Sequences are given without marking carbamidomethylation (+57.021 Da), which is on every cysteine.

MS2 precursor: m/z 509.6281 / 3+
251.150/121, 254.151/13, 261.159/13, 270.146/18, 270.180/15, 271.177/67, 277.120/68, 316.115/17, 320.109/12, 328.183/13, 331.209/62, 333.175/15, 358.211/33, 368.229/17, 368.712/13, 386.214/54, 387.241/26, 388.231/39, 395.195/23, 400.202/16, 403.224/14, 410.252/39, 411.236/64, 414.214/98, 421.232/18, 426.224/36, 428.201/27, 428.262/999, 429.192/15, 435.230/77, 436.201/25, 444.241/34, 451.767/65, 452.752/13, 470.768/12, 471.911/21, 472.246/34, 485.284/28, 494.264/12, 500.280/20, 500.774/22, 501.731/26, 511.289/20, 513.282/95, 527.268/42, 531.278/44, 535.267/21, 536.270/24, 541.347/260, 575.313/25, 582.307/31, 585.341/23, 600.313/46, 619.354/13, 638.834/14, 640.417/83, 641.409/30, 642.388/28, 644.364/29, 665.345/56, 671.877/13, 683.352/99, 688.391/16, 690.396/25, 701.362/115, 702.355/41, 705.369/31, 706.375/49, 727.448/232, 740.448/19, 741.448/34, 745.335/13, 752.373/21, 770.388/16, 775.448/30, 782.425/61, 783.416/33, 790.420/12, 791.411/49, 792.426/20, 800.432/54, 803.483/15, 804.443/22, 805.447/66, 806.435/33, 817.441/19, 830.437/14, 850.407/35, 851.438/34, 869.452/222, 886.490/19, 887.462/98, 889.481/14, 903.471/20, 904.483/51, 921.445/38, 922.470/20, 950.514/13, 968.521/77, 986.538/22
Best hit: LHYVSTVSVLPVGR (high, 99%)
Modified residues: none
Elemental formula: C70H115N19O19
Calculated mass: 1525.8617 Da
Explained intensity: 61%
Bond coverage: 10 of 13
Source protein: Non-ribosomal peptide synthase MxaA (MXAN_4525, Q1D3T0)
Position in protein: 1278-1291
Neutral mass: 1525.862 Da
Fragment matches:
251.15: b2
254.15: int PVG
271.18: y5++
331.21: y3
410.25: y4-H2O
411.24: y4-NH3
414.21: b3
428.26: y4
435.23: b8-H2O++
485.28: a4
513.28: b4
541.35: y5
582.31: b5-H2O
600.31: b5
640.42: y6
683.35: b6-H2O
701.36: b6
727.45: y7
782.43: b7-H2O
800.43: b7
869.45: b8-H2O
887.46: b8
968.52: b9-H2O
986.54: b9

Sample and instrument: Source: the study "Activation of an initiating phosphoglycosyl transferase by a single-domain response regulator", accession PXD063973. Species sampled: Myxococcus xanthus DK 1622. Sample conditions: strain: DK1622 background; material: cells. Protease for the digest: trypsin. Mass spectrometer: Orbitrap Exploris 480. Fragmentation method: HCD.